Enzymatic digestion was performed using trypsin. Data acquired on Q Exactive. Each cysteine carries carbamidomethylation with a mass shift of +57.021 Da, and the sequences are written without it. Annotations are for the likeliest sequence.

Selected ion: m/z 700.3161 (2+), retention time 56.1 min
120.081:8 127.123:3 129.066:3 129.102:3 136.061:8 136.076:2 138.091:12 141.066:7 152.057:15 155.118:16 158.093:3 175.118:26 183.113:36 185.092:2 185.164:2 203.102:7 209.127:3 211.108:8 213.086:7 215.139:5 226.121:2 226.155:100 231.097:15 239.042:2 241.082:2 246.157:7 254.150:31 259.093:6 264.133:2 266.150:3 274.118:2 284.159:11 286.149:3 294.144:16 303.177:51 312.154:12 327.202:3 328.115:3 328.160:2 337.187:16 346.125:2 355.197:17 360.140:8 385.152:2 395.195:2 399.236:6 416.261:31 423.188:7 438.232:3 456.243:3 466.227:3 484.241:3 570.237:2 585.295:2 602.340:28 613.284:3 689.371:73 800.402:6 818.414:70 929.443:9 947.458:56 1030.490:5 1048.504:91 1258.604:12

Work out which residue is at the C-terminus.
The residue is arginine (R).

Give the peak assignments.
  175.118 y1
  246.157 y2
  303.177 y3
  416.261 y4
  602.340 y5
  689.371 y6
  818.414 y7
  947.458 y8
  1048.504 y9
  239.042 b2
  158.093 y1-NH3
  286.149 y3-NH3
  399.236 y4-NH3
  800.402 y7-H2O
  929.443 y8-H2O
  1030.490 y9-H2O
  141.066 b2-H3PO4
  254.150 b3-H3PO4
  355.197 b4-H3PO4
  484.241 b5-H3PO4
  613.284 b6-H3PO4
  129.066 internal GA
  203.102 internal TE-CO
  213.086 internal TE-H2O
  215.139 internal IT
  231.097 internal TE
  241.082 internal EE-H2O
  259.093 internal EE
  274.118 internal SW
  328.115 internal EES-H2O
  346.125 internal EES
  360.140 internal TEE

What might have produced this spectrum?
AS(+79.97)ITEESWLGAR (99%)

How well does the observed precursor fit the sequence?
Referenced to the computed m/z of 700.3163, the error is -0.3 ppm.

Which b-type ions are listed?
b2.

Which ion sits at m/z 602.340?
The peak at m/z 602.340 is y5: the last 5 residues (WLGAR), charge 1+.